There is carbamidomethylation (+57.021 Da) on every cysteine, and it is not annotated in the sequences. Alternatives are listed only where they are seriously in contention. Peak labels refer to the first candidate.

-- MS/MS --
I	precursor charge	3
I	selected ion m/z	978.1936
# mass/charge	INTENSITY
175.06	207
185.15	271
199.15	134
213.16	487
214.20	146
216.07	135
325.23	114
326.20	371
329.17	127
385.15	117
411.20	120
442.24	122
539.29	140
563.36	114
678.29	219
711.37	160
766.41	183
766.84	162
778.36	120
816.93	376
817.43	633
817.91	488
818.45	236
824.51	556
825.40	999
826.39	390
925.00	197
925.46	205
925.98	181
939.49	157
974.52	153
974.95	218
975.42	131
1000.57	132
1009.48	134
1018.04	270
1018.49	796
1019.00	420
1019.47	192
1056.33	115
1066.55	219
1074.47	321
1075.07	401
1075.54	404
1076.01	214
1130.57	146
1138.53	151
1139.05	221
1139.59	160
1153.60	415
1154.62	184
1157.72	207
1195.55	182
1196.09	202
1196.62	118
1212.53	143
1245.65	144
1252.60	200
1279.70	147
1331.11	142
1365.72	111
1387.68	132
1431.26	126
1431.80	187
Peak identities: y(3)+ +THK at 385.15; y(7)+ at 825.40; y(9)+ +AL at 1009.48; y(10)+ +G at 1066.55; y(11)+ +S at 1153.60; y(12)+ +V at 1252.60; y(13)+ +L at 1365.72; b(6)+ at 678.29; b(17)-H2O++ at 925.00; y(6)-NH3+ or b(13)-H2O++ at 711.37; y(7)+ 13C at 826.39; y(11)+ 13C at 1154.62
Interpretation: FTTQLSSTYPILSQLVSGALPLTETHK
Match probability: 90%
PTMs: none | Molecular formula: C133H214N32O42 | Theoretical neutral mass: 2931.5593 Da | Share of listed intensity explained: 22% | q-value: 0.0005 | From protein: TauD/TfdA-like domain-containing protein (Tery_3125, Q10ZR7) | Location: 213-239 | Organism: Trichodesmium erythraeum | Neutral mass: 2931.559 Da | Order not shown by the fragments: F1-S6, S7-Q14, A19-L20, P21-E24, T25-K27

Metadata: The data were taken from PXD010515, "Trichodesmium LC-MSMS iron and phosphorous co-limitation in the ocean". Sample organism: Trichodesmium erythraeum IMS101. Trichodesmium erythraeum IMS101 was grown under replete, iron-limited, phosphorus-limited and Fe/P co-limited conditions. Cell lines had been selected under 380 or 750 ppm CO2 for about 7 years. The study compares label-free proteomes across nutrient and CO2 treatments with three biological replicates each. Protease for the digest: trypsin. Measurements were performed with Orbitrap Fusion as the instrument. Fragment m/z values are accurate only to about 0.5.